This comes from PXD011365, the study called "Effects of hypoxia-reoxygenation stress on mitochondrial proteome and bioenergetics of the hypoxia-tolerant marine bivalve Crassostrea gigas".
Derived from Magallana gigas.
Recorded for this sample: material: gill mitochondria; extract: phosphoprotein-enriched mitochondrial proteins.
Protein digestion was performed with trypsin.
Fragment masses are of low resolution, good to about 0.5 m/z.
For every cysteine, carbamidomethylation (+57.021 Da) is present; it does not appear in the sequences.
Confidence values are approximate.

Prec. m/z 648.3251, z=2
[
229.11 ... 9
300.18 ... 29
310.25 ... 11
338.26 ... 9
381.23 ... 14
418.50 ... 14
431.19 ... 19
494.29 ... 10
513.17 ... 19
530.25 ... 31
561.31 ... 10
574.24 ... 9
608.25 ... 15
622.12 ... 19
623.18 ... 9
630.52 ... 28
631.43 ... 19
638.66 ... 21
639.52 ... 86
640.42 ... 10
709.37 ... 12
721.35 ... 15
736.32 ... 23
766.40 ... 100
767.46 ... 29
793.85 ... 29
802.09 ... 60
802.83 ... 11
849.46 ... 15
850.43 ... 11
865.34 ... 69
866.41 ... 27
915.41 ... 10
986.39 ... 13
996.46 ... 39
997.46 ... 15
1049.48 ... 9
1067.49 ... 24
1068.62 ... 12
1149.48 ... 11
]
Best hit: NNAMVGSQIAYK [0.99]
Theoretical neutral mass: 1294.6340 Da
Precursor mass error: +1.3 ppm
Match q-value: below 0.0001
Precursor neutral mass: 1294.636 Da
Order taken from the database: none
Fragment annotation:
m/z 229.11: b_2
m/z 300.18: b_3
m/z 310.25: y_2
m/z 381.23: y_3
m/z 431.19: b_4
m/z 494.29: y_4
m/z 513.17: b_5-NH3
m/z 530.25: b_5
m/z 622.12: y_5
m/z 623.18: y_5 isotope
m/z 639.52: parent-H2O 2+
m/z 709.37: y_6
m/z 766.40: y_7
m/z 767.46: y_7 isotope
m/z 802.09: b_8
m/z 865.34: y_8
m/z 866.41: y_8 isotope
m/z 915.41: b_9
m/z 986.39: b_10
m/z 996.46: y_9
m/z 997.46: y_9 isotope
m/z 1049.48: y_10-H2O
m/z 1067.49: y_10
m/z 1068.62: y_10 isotope
m/z 1149.48: b_11